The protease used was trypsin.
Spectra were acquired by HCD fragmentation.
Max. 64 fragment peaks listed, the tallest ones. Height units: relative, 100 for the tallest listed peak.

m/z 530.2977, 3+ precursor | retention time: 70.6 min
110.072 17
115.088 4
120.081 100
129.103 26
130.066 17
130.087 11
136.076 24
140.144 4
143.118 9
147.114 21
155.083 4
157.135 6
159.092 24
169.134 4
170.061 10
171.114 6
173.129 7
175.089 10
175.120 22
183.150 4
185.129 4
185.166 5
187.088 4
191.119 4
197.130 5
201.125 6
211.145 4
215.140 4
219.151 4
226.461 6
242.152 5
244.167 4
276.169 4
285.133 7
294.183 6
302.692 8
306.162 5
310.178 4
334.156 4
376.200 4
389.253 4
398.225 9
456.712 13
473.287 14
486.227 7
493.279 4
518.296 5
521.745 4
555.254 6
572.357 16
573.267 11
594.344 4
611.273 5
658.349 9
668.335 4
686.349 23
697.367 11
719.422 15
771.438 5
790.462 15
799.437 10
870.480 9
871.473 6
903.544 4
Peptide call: RDVDSLLAFVNALR
ID confidence: 99%
Other candidates: none
Calculated mass: 1587.8733 Da
Mass error: -1.3 ppm
Bond coverage: 8 of 13
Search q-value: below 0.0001
Precursor neutral mass: 1587.871 Da
Stretches of unproven order: R1-D4, N11-L13
Peak labels: F immonium (120.081); b6 (686.349); y1 (175.120); y5 (572.357); y7 (790.462); y6 (719.422); y4 (473.287); b5 (573.267); b7 (799.437); b8 (870.480); b4 (486.227); int(SL-CO) (173.129); int(LA-CO) (157.135); b5-H2O (555.254); int(SL) (201.125); a7 (771.438); int(LA) (185.129); y8 (903.544); b6-H2O (668.335)